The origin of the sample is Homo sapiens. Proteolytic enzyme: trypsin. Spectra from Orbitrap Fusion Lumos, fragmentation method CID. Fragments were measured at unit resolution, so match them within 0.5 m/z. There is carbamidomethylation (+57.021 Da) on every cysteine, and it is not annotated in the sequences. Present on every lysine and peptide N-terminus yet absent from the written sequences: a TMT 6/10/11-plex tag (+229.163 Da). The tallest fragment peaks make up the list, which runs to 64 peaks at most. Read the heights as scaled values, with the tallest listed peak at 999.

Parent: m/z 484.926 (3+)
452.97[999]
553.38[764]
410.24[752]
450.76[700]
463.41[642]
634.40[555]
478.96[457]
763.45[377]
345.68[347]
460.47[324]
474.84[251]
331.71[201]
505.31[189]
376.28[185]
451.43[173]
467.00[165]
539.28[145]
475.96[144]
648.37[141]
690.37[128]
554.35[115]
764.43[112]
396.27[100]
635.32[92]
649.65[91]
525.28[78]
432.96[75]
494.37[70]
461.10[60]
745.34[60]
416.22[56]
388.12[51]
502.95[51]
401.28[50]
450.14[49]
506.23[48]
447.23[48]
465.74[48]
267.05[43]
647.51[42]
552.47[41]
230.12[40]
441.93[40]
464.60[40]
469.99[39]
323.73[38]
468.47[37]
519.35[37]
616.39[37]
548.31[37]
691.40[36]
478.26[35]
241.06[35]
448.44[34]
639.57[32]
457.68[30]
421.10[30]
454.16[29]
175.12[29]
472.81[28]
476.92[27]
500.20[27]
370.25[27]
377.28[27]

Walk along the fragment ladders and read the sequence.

Taking the precursor at m/z 484.926 with its charge of 3+, we get a neutral mass of 1451.756 Da.

y ions in order from the C-terminus, measured from water plus a proton (19.018):
y1 376.28: +357.26 = K(+229.16)
y2 505.31: +129.03 = E
y3 634.40: +129.09 = E
y4 763.45: +129.05 = E
Delta (MH+ - last y): 689.31 = a gap of unknown composition

From a start of one proton (1.007), the b ions read from the N-terminal end:
b1 416.22: +415.21 = W with the terminal +229.16
b2 553.38: +137.16 = H
b3 690.37: +136.99 = H

WHHEEEK, calculated mass 1451.756 Da, is the peptide that was matched.

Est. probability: 0.99
Ions assigned:
mz,ion
553.38,b(2)+
410.24,b(4)++
450.76,y(5)++
634.40,y(3)+
478.96,precursor-H2O+++
763.45,y(4)+
345.68,b(3)++
474.84,b(5)++
505.31,y(2)+
376.28,y(1)+
539.28,b(6)++
690.37,b(3)+
554.35,b(2)+ 13C
764.43,y(4)+ 13C
635.32,y(3)+ 13C
525.28,a(2)+
416.22,b(1)+
506.23,y(2)+ 13C
519.35,y(6)++
616.39,y(3)-H2O+
691.40,b(3)+ 13C
377.28,y(1)+ 13C